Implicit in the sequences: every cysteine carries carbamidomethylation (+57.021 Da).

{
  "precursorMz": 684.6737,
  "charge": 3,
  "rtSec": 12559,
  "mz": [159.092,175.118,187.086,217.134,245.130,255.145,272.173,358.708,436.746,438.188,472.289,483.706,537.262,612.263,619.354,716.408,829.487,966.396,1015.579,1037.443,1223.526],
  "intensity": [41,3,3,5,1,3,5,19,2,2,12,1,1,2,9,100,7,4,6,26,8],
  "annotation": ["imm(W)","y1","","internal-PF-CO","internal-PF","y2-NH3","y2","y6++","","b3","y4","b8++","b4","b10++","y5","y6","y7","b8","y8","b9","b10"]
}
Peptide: NWHVDEQGAWLPFSIPR (prob. 99%)
Mods: none
Error: -1.0 ppm
Bonds covered: 10 of 16
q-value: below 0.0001
Protein match: Multicopper oxidase (cumA, Q88P19)
Taxon: Pseudomonas putida
Observed mass: 2050.999 Da
Residues the ladder does not order: N1-H3, D5-G8, S14-I15

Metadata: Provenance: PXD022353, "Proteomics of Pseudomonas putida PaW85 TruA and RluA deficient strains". The origin of the sample is Pseudomonas putida KT2440. The sample: strain: PaW85 (KT2440 isogenic); material: whole cells; genotype: truA deletion; medium: M9 glucose + casamino acids; time: mid-log phase. The proteins had been digested by trypsin. Which instrument? LTQ Orbitrap XL.